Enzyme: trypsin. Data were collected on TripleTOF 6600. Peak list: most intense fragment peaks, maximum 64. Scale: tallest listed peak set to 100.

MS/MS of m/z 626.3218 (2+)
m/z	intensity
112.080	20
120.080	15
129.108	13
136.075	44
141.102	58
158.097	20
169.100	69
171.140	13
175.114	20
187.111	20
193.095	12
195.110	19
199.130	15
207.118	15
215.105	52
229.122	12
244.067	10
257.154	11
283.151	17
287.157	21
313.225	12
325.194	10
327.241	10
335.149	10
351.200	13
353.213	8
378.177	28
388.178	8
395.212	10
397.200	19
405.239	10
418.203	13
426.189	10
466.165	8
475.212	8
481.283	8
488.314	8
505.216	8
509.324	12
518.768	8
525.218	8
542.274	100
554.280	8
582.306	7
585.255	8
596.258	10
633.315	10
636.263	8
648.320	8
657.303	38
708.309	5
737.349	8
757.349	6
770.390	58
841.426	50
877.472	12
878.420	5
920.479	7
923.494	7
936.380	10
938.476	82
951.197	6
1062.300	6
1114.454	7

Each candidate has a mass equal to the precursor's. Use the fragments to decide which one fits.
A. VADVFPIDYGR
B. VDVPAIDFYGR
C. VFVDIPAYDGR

B fits best. A count of matched b and y ions gives 0 for A, 6 for B and 0 for C.

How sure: 99%
Identified fragments:
120.080,immonium F
136.075,immonium Y
141.102,internal-PA-CO
169.100,internal-PA
187.111,a_2+
215.105,b_2+
229.122,internal-ID
378.177,y_3-NH3+
395.212,y_3+
542.274,y_4+
657.303,y_5+
770.390,y_6+
841.426,y_7+
920.479,y_8-H2O+
938.476,y_8+